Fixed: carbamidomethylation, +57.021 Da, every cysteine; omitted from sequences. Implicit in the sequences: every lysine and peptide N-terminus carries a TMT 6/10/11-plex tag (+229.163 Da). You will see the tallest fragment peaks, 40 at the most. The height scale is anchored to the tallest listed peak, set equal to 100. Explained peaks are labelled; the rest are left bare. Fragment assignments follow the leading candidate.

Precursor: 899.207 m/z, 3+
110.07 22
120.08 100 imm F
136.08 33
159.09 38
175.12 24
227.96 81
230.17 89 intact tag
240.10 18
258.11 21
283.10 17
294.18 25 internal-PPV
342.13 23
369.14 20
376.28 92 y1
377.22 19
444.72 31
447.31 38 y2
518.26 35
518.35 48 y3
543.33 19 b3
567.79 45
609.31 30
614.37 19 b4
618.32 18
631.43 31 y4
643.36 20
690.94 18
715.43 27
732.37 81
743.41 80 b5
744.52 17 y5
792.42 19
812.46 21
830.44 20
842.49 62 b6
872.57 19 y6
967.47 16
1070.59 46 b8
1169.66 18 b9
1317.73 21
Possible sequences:
1. LAEAEVLDVFPPVTLQLLAAK [99%]
Monoisotopic mass: 2694.5977 Da
Matched intensity: 50%
Cleavages seen: 12 of 20
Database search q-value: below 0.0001
From protein: Cell division control protein (cdc6, Q06K04)
Precursor neutral mass: 2694.599 Da
Residues whose order the peaks leave open: L1-E3, L7-D8, F10-L15

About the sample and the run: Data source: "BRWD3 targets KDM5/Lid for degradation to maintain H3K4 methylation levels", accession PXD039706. The sample comes from Drosophila melanogaster. Sample details: material: embryos; time: 18-24 h after egg laying; extract: anti-HA immunoprecipitation; mixed conditions: BRWD3-HA IP and Oregon-R control IP, 3 replicates each. Digestion of the proteins employed trypsin. MS2 spectra: HCD, acquired on Orbitrap Fusion.